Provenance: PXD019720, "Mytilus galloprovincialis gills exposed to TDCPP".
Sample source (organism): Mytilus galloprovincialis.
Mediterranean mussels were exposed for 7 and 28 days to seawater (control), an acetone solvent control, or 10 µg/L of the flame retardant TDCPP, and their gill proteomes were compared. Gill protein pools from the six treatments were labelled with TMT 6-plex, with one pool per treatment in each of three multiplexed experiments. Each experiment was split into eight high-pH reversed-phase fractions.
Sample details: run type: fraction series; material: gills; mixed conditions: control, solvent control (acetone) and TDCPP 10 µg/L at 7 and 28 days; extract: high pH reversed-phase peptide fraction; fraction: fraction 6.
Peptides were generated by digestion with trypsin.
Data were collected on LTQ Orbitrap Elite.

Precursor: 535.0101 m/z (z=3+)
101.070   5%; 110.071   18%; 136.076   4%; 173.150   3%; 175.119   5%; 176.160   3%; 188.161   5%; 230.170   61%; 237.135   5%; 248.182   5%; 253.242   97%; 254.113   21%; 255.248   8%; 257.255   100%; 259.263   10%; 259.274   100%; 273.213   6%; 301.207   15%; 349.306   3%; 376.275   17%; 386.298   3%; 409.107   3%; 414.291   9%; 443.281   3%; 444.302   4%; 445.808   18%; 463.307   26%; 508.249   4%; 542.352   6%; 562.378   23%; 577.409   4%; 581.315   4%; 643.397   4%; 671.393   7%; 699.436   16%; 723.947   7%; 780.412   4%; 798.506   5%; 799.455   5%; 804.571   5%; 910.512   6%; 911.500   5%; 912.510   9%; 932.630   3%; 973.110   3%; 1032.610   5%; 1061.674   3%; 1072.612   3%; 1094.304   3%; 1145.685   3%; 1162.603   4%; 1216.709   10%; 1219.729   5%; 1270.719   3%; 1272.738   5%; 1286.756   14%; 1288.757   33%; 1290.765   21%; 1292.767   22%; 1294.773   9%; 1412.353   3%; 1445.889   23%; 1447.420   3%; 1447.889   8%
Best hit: (tmt)-AIQEQAK(tmt)K(tmt)
Match probability: 90%
Molecular formula: C63[13C]12H130N15[15N]3O19 | Matched intensity: 17% | Bonds covered: 6 of 7 | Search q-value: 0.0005 | Protein: LIM zinc-binding domain-containing protein (MGAL_10B005440, A0A8B6GV25) | Organism: Mytilus galloprovincialis | Precursor neutral mass: 1602.008 Da | Residues whose order the peaks leave open: A6-K7
Annotation:
101.070,Q immonium
230.170,tag ion
273.213,a(1)
301.207,b(1)
376.275,y(1)
386.298,a(2)
414.291,b(2)
542.352,b(3)
643.397,y(7)-NH3(2+)
671.393,b(4)
799.455,b(5)
804.571,y(3)
932.630,y(4)
1061.674,y(5)